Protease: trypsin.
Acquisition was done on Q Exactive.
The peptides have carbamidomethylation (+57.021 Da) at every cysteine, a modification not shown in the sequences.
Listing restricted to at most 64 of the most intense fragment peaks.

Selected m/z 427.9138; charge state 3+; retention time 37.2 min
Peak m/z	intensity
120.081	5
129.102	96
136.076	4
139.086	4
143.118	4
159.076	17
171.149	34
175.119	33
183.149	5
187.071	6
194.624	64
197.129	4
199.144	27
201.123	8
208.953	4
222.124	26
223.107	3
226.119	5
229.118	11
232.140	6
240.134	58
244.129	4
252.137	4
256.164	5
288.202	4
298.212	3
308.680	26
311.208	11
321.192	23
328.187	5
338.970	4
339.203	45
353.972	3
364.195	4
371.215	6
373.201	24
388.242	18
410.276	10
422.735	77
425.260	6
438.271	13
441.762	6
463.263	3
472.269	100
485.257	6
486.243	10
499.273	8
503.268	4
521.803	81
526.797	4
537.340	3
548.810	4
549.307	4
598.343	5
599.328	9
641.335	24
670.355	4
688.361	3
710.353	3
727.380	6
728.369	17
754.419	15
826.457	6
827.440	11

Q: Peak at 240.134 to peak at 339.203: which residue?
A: The distance between the peaks is 99.069, which fits the residue mass of valine (V), 99.068.

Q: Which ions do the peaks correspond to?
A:
171.149,int. VV-CO
175.119,y1
194.624,y3++
199.144,int. VV
201.123,int. VE-CO
222.124,b2-H2O
223.107,b2-NH3
229.118,int. VE
240.134,b2
252.137,y4++
298.212,int. VVV
308.680,y5++
311.208,a3
321.192,b3-H2O
328.187,int. VVE
339.203,b3
364.195,y6-H2O++
371.215,y3-NH3
373.201,y6++
388.242,y3
410.276,a4
422.735,y7++
438.271,b4
463.263,y8-H2O++
472.269,y8++
485.257,y4-H2O
486.243,y4-NH3
503.268,y4
521.803,y9++
537.340,b5
598.343,y5-H2O
599.328,y5-NH3
727.380,y6-H2O
728.369,y6-NH3
826.457,y7-H2O
827.440,y7-NH3

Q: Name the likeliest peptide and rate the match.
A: (pyro)-QKVVVEIDGRR
Conf.: 0.99

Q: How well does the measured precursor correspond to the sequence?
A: The deviation from the calculated m/z of 427.9140 is -0.4 ppm.